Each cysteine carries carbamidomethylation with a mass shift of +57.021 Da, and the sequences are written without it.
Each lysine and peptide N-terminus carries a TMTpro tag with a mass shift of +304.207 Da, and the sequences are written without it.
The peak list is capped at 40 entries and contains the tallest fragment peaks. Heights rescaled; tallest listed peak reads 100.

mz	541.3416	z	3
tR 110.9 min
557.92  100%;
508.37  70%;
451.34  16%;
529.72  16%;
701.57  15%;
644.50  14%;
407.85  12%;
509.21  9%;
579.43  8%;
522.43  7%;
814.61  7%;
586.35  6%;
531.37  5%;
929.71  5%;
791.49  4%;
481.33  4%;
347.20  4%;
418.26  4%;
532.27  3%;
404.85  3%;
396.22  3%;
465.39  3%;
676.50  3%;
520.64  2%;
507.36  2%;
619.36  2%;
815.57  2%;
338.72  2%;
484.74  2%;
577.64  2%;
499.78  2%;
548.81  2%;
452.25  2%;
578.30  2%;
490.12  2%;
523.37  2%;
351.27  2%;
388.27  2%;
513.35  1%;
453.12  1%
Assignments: 347.20 [y(4)^2]; 404.85 [y(5)^2]; 407.85 [b(5)^2]; 418.26 [b(1)]; 451.34 [y(1)]; 452.25 [y(1) M+1]; 465.39 [b(6)^2]; 508.37 [y(2)]; 509.21 [y(2) M+1]; 522.43 [b(7)^2]; 531.37 [b(2)]; 557.92 [b(8)^2]; 579.43 [y(3)]; 586.35 [b(9)^2]; 644.50 [b(3)]; 676.50 [y(4)-NH3]; 701.57 [b(4)]; 791.49 [y(5)-NH3]; 814.61 [b(5)]; 815.57 [b(5) M+1]; 929.71 [b(6)]
Sequence: LLLGLDNAGK
Reliability: strong, 95%
Could also be: none close
PTMs: only the fixed ones | Molecular formula: C61[13C]14H130N14[15N]4O20 | Explained intensity: 84% | Bond coverage: 9 of 9 | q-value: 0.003

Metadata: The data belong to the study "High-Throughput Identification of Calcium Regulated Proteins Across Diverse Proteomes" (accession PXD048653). Taxonomy: Homo sapiens. The sample: strain: HEK293T; material: cell lysate, soluble fraction after heating; treatment: thermal gradient 42-62 °C (PISA); fraction: 3. Proteolytic enzyme: trypsin. Acquisition details: instrument Orbitrap Eclipse, fragmentation CID. Fragments were measured at unit resolution, so match them within 0.5 m/z.